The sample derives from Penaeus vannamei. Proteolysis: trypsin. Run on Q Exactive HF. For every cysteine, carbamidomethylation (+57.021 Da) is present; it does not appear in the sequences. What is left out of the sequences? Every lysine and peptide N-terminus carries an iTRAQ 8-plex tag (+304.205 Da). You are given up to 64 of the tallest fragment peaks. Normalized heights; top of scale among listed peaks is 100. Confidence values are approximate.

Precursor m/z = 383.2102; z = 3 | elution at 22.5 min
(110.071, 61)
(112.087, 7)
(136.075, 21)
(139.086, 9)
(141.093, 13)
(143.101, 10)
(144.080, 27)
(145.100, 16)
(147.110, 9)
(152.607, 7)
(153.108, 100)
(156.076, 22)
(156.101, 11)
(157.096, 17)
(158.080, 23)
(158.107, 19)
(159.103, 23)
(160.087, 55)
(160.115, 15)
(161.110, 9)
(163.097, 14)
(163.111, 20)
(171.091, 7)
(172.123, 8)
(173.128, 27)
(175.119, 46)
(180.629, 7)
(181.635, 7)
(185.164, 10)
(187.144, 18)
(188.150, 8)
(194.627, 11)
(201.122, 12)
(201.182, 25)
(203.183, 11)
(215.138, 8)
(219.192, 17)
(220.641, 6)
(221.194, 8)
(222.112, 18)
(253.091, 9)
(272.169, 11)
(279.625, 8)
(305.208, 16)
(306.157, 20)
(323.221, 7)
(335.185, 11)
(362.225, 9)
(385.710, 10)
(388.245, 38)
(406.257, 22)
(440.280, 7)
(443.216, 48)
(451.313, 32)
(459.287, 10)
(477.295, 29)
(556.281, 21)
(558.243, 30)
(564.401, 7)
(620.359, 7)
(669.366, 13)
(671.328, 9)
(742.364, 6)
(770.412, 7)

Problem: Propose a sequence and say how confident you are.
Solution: TALDHMR (confident, 99%)

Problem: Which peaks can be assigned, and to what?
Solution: 175.119 [y1]; 306.157 [y2]; 443.216 [y3]; 222.112 [y3 2+]; 558.243 [y4]; 279.625 [y4 2+]; 671.328 [y5]; 742.364 [y6]; 406.257 [b1]; 477.295 [b2]; 459.287 [b2-H2O]; 110.071 [imm H]; 112.087 [imm R-NH3]

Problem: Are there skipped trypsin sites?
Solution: The peptide contains none.

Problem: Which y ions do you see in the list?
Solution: y1, y2, y3, y4, y5 and y6.

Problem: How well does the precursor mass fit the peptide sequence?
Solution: The expected m/z is 383.2114, making the error -3.0 ppm.